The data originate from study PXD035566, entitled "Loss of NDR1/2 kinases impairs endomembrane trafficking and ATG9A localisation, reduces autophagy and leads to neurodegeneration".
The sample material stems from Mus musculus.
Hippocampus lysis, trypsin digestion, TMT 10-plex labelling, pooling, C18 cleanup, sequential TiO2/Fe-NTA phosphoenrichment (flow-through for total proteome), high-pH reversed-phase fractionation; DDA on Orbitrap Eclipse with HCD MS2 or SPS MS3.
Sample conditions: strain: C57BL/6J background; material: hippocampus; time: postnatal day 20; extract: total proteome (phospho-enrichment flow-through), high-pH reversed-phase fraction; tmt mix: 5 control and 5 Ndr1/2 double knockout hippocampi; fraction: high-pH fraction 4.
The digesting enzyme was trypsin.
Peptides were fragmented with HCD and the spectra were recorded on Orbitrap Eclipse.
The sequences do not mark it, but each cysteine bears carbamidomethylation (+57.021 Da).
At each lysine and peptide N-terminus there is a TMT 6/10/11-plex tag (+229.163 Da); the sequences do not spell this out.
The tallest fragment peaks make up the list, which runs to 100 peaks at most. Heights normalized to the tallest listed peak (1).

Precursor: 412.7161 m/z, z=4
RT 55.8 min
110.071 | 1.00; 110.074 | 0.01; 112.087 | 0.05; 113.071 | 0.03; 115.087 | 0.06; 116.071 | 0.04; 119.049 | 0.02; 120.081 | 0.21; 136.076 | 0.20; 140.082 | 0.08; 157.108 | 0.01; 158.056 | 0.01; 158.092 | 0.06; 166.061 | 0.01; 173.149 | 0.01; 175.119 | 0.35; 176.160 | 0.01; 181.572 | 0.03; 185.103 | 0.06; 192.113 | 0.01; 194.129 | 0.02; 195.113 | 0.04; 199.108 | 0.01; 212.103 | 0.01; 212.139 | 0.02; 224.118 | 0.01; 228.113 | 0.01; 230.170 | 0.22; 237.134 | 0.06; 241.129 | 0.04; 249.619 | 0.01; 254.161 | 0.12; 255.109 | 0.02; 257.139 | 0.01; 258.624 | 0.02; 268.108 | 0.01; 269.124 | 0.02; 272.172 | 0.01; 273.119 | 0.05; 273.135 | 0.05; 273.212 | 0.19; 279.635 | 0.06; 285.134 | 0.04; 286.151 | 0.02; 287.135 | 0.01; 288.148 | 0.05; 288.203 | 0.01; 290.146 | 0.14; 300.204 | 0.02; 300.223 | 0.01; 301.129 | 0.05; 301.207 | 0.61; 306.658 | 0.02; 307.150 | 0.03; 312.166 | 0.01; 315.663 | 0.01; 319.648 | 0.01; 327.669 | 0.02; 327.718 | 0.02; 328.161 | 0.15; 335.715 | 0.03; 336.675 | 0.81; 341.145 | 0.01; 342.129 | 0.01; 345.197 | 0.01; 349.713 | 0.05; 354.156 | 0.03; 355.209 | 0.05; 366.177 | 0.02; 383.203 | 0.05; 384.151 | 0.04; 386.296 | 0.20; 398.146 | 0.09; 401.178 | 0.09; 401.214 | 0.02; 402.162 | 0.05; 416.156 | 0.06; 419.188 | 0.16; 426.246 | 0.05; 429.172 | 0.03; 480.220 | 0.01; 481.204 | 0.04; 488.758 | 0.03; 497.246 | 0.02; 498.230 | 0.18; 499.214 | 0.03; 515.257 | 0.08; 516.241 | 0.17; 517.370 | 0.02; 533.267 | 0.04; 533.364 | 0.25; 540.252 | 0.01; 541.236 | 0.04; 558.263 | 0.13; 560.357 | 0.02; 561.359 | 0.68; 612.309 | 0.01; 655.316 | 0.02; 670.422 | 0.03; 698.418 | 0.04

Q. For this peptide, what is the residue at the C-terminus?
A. R, arginine.

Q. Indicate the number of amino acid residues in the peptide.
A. A total of 11 residues.

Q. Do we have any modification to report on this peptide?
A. No, none.

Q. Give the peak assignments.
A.
ion	m/z
imm. H	110.071
imm. R-NH3	112.087
imm. F	120.081
imm. Y	136.076
y1-H2O	157.108
y1-NH3	158.092
y1	175.119
whole tag	230.170
PR internal	254.161
FH-CO internal	257.139
y2-NH3	273.119
HY-CO internal	273.135
a1	273.212
y4-NH3^2+	279.635
FH internal	285.134
RE internal	286.151
y4^2+	288.148
y2	290.146
HY internal	301.129
b1	301.207
y5-H2O^2+	327.669
y5-NH3^2+	328.161
y5^2+	336.675
b4^2+	349.713
PRE internal	383.203
a2	386.296
y3-H2O	401.178
y3-NH3	402.162
HYD internal	416.156
y3	419.188
b6^2+	488.758
DPRE internal	498.230
a3	533.364
y4-NH3	558.263
b3	561.359
y5-NH3	655.316
a4	670.422
b4	698.418

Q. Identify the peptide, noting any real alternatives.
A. ALFHYDPREDR
ID confidence: 0.99

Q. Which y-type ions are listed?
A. y1, y2, y3, y4 and y5.

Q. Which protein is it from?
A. MAGUK p55 subfamily member 3 (Mpp3, O88910), residues 233 to 243.

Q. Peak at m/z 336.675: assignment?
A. The ion observed at m/z 336.675 is y5^2+. It represents the last 5 residues (PREDR), charge 2+.